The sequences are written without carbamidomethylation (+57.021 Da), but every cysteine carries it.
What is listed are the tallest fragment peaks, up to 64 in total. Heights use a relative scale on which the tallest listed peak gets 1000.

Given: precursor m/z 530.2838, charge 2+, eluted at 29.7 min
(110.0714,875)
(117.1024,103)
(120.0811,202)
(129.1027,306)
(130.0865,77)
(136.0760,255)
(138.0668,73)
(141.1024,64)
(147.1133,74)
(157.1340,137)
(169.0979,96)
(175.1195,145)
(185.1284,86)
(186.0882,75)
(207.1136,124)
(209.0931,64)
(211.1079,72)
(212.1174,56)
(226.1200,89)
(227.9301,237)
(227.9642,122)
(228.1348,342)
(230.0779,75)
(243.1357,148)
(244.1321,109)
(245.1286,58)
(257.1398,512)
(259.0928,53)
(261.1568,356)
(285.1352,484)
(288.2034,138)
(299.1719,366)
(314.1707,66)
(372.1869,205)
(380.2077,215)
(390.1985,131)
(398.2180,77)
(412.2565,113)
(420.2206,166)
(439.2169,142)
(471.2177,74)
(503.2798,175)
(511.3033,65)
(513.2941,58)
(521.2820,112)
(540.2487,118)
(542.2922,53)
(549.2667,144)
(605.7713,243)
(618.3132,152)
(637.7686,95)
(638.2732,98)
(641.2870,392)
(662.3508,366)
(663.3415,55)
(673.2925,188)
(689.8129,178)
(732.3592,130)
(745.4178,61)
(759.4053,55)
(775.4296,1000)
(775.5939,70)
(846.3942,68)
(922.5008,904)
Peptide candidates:
1. HFLIETGSR 0.99
Monoisotopic mass: 1058.5509 Da
Error: +2.0 ppm
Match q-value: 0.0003
Order not fixed by the main ion series: T6-S8
Annotation: 110.0714: imm(H), 120.0811: imm(F), 175.1195: y1, 243.1357: int IE, 245.1286: y2-NH3, 257.1398: a2, 285.1352: b2, 380.2077: b3-H2O, 398.2180: b3, 420.2206: y4, 511.3033: b4, 521.2820: precursor-H2O²⁺, 549.2667: y5, 662.3508: y6, 775.4296: y7, 922.5008: y8
Likely interfering peptide: VQALEEANNDLENK [z=3] - 147.1133: y1, 228.1348: b2, 261.1568: y2, 299.1719: b3, 390.1985: y3, 412.2565: b4, 503.2798: y4, 618.3132: y5, 846.3942: y7

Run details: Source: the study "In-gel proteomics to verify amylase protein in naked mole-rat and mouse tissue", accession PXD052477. Species listed for the study: Mus musculus and Heterocephalus glaber. Sample conditions: extract: in-gel tryptic digest. Digestion protease: trypsin. Instrument: Orbitrap Exploris 480; fragmentation: HCD.